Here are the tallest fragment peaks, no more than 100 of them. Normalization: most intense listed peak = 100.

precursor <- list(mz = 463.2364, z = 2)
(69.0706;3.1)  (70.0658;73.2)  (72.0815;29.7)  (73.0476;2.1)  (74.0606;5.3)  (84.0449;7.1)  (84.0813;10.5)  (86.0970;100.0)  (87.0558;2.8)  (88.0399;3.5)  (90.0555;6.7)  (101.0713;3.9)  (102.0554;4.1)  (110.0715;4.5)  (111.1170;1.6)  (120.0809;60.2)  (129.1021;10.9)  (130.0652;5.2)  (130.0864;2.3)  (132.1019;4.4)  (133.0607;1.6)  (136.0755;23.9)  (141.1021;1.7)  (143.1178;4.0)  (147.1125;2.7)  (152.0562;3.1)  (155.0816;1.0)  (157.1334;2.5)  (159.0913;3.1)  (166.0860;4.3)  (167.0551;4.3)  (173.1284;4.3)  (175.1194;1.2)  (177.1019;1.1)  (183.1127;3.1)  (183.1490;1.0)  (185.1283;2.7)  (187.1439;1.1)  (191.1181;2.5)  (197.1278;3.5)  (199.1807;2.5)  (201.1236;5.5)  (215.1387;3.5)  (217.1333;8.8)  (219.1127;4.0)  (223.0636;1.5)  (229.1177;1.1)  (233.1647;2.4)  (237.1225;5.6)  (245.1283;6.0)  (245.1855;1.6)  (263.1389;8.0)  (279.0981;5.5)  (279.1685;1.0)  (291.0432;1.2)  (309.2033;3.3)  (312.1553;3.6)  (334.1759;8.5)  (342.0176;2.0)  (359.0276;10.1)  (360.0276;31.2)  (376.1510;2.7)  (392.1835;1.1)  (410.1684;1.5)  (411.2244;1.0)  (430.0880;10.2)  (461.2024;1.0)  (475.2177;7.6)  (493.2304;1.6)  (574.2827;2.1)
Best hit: YDLTVPFA
Assignment confidence: moderate, 70%
Precursor neutral mass: 924.458 Da
Peak annotations: 70.0658 is Imm-P, 72.0815 is Imm-V, 74.0606 is Imm-T, 86.0970 is Imm-L/I, 88.0399 is Imm-D, 90.0555 is y1, 120.0809 is Imm-F, 136.0755 is Imm-Y, 173.1284 is internal TV-CO, 183.1127 is internal TV-H2O, 187.1439 is internal LT-CO, 197.1278 is internal VP, 201.1236 is internal TV, 215.1387 is internal LT, 217.1333 is internal PF-CO, 219.1127 is y2-H2O, 229.1177 is internal DL, 237.1225 is y2, 245.1283 is internal PF, 279.0981 is b2, 334.1759 is y3, 392.1835 is b3, 475.2177 is b4-H2O, 493.2304 is b4, 574.2827 is b5-H2O

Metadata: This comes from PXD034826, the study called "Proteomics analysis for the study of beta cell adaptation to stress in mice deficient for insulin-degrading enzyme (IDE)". The sample derives from Mus musculus. Sample details: strain: NOD; material: pancreatic islets. Peptides were produced with trypsin as the protease. Spectra were acquired on timsTOF. Processing: isotope clusters collapsed and converted to charge 1; other peaks left as measured.